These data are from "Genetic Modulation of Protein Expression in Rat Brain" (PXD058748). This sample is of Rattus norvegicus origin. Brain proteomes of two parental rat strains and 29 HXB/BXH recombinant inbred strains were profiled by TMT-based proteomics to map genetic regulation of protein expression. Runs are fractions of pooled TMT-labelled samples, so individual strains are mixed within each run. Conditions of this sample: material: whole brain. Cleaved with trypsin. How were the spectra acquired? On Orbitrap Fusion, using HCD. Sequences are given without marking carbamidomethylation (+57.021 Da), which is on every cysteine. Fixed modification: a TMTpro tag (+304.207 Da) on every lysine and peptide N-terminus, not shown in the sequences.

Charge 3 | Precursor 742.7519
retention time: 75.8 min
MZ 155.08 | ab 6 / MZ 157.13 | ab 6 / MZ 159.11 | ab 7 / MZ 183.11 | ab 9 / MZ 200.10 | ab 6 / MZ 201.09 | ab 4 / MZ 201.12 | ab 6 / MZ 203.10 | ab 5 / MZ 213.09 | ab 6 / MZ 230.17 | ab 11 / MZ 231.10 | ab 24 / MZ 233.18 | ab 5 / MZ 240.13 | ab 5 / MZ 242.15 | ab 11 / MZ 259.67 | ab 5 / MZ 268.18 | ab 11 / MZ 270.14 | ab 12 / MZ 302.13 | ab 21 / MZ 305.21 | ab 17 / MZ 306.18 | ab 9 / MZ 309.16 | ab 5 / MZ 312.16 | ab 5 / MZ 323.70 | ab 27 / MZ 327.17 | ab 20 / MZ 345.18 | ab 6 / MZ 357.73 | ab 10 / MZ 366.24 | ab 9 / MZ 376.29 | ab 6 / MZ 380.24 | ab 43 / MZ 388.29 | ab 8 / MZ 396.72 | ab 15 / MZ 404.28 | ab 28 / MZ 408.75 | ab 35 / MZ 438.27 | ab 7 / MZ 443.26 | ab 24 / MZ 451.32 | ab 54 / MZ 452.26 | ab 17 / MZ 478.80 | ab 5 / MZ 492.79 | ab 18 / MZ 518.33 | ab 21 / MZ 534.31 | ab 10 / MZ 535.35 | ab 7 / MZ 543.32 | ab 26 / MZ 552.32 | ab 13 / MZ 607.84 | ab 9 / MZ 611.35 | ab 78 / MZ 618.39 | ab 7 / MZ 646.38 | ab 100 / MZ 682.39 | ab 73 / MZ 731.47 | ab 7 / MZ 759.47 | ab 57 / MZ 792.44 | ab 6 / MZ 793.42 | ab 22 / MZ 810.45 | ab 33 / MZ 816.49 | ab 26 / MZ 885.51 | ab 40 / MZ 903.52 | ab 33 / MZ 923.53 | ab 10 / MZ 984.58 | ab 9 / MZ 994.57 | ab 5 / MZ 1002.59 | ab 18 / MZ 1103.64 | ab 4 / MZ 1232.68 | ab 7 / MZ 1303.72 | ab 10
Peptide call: VNQIGSVTEAIQACK (99%)
Modified residues: only the fixed ones | Molecular formula: C83[13C]14H166N22[15N]4O30S | Intensity explained: 67% | Cleavages seen: 14 of 14 | Protein match: Gamma-enolase (Eno2, P07323) | Location: 344-358 | Species: Rattus norvegicus | Residues whose order the peaks leave open: none
Interpreted peaks: 183.11 int VT-H2O, 200.10 int QA, 201.09 int EA, 201.12 int VT, 203.10 int TE-CO, 213.09 int TE-H2O, 231.10 int TE, 242.15 int QI, 302.13 int TEA, 305.21 intact tag, 306.18 y2++, 345.18 int GSVT, 376.29 a1, 404.28 b1, 451.32 y1, 518.33 b2, 611.35 y2, 618.39 a3, 646.38 b3, 682.39 y3, 731.47 a4, 759.47 b4, 792.44 y4-H2O, 793.42 y4-NH3, 810.45 y4, 816.49 b5, 885.51 b6-H2O, 903.52 b6, 923.53 y5, 984.58 b7-H2O, 994.57 y6, 1002.59 b7, 1103.64 b8, 1232.68 b9, 1303.72 b10